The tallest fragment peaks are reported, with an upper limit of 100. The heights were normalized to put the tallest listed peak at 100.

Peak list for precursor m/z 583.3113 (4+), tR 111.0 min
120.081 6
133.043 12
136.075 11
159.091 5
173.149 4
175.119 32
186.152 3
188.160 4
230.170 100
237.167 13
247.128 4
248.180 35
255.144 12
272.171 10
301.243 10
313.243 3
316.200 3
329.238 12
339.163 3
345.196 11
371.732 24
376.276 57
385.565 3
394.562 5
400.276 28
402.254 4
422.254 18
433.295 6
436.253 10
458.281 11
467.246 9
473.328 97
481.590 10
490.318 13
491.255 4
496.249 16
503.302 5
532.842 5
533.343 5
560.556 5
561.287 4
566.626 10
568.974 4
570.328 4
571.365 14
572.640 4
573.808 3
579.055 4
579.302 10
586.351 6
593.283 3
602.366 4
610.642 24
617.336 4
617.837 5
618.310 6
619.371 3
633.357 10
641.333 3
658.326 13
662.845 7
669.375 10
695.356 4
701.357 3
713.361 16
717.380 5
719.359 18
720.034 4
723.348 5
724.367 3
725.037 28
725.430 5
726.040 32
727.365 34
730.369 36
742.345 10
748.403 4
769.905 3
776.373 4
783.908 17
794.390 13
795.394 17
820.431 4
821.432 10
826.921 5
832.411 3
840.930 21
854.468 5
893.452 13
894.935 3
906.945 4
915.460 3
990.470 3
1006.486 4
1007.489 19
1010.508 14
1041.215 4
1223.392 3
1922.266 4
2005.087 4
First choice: [TMT6plex]-VAWREPGRC[Carbamidomethyl]ELNC[Carbamidomethyl]PK[TMT6plex], probability 0.99
Mods: a TMT 6/10/11-plex tag on the N-terminus, carbamidomethylation on C9, carbamidomethylation on C13 and a TMT 6/10/11-plex tag on K15 | Theoretical neutral mass: 2329.2189 Da | Cleavages seen: 9 of 14 | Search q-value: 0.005 | Protein's organism: Homo sapiens | Neutral mass: 2329.216 Da
Marked peaks: 133.043: Imm-C(cam); 159.091: Imm-W; 230.170: tag ion; 237.167: y2++; 301.243: a1; 329.238: b1; 371.732: b4++; 376.276: y1; 394.562: b8+++; 400.276: b2; 436.253: b5++; 473.328: y2; 566.626: b12+++; 579.055: p-NH3++++; 586.351: b3; 633.357: y3; 662.845: b9-NH3++; 725.430: b4-NH3; 727.365: b10-NH3++; 730.369: y10++; 783.908: b11-NH3++; 840.930: b12-NH3++; 854.468: b5-NH3
Probable second peptide in the scan: [TMT6plex]-DSFGSAVPR (2+, m/z 582.81): 175.119: y1; 272.171: y2; 723.348: b5; 794.390: b6; 820.431: y8; 893.452: b7

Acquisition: Sample source (organism): Homo sapiens. The sample: material: lung tissue; clinical group: never-smoker lung adenocarcinoma without EGFR or ALK alteration; extract: tryptic peptides, high-pH reversed-phase fraction, global proteome; fraction: 8. The protein sample was treated with trypsin for digestion. Run on Q Exactive, fragmented with HCD.